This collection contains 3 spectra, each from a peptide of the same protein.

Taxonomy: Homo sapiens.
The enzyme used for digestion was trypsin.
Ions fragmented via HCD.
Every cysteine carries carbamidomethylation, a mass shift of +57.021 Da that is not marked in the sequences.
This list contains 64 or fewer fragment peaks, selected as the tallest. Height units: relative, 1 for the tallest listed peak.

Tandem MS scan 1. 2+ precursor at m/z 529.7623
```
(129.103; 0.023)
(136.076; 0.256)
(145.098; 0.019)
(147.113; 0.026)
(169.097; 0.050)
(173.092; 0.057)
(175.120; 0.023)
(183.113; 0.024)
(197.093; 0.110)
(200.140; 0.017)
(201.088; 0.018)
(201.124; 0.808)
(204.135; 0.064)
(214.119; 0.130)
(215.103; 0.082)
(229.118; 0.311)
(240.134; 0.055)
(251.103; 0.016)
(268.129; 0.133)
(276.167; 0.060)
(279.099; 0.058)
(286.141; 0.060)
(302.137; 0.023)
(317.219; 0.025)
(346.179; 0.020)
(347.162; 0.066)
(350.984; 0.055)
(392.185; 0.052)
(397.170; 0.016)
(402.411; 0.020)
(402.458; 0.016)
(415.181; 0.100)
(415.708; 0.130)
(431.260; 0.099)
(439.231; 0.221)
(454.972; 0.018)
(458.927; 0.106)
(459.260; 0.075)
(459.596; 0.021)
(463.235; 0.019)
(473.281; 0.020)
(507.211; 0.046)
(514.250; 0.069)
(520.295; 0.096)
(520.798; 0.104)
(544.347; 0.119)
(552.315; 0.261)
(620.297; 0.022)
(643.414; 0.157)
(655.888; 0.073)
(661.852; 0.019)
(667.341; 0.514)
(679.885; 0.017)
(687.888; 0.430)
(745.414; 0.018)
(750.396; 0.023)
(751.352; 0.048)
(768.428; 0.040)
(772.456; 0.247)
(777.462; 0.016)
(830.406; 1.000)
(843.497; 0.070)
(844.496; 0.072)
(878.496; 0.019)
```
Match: N(+0.98)LYDLYTR - 99%
Assignments: imm. Y = 136.076; y1+ = 175.120; a2+ = 201.124; b2+ = 229.118; int. YD-CO = 251.103; y2+ = 276.167; int. YD = 279.099; b3+ = 392.185; y6++ = 415.708; y3+ = 439.231; b4+ = 507.211; y4+ = 552.315; b5+ = 620.297; y5+ = 667.341; y6+ = 830.406

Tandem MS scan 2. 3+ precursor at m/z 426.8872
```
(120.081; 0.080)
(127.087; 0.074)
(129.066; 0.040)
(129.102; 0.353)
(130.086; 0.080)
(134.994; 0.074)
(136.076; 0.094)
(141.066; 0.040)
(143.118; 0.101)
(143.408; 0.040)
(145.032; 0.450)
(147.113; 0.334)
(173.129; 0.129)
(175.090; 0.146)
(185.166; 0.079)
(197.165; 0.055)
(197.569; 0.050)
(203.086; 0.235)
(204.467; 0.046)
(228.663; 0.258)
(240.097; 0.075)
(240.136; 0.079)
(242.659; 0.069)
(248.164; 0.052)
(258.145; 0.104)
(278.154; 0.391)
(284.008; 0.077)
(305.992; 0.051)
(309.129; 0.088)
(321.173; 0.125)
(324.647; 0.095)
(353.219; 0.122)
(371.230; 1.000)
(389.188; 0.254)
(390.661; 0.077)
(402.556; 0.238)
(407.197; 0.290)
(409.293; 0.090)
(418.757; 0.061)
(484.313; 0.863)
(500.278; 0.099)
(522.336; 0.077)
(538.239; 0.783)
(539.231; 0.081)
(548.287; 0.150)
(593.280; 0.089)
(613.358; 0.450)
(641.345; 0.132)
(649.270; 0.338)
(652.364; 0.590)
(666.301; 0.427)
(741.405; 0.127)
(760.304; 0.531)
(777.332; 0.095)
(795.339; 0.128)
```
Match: KEIIEQMEMK - 99%
Assignments: y1-H2O+ = 129.102; y1-NH3+ = 130.086; y1+ = 147.113; b2-H2O+ = 240.136; b4++ = 242.659; b2+ = 258.145; y2+ = 278.154; y5-H2O++ = 324.647; b3-H2O+ = 353.219; b3+ = 371.230; y3-H2O+ = 389.188; y3+ = 407.197; b4+ = 484.313; y4+ = 538.239; b5+ = 613.358; y5-NH3+ = 649.270; y5+ = 666.301; y6-H2O+ = 777.332; y6+ = 795.339

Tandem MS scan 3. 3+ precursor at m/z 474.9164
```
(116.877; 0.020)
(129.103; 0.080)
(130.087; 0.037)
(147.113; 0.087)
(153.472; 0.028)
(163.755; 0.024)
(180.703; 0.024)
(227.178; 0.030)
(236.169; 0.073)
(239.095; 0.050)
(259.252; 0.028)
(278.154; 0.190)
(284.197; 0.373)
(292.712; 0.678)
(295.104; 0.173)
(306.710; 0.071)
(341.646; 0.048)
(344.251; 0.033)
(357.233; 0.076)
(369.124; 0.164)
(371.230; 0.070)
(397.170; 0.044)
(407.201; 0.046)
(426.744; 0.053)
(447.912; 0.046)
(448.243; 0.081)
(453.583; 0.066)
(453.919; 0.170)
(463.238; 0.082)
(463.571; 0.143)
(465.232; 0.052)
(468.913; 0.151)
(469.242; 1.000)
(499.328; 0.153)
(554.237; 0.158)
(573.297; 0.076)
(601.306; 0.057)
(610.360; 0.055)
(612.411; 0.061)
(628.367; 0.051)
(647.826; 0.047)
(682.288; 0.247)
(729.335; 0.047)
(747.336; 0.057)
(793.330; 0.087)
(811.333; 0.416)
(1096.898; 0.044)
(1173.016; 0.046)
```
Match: KKEIIEQM(+15.99)EMK - 99%
Assignments: b2++ = 129.103; y1-NH3+ = 130.087; y1+ = 147.113; int. II = 227.178; y2+ = 278.154; b5++ = 306.710; y5++ = 341.646; b6++ = 371.230; y6-H2O++ = 397.170; y3+ = 407.201; b7-NH3++ = 426.744; p-CH4SO+++ = 453.583; p-H2O+++ = 468.913; p-NH3+++ = 469.242; b4+ = 499.328; y4+ = 554.237; b9++ = 573.297; b5+ = 612.411; y10++ = 647.826; y5+ = 682.288; y6-CH4SO+ = 747.336; y6-H2O+ = 793.330; y6+ = 811.333

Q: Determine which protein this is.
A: Exocyst complex component 5 (EXOC5, O00471).

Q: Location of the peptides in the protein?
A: NLYDLYTR (306-313), KKEIIEQMEMK (521-531), KEIIEQMEMK (522-531).

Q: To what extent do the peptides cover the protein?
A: 3%, that is 19 of 708 residues.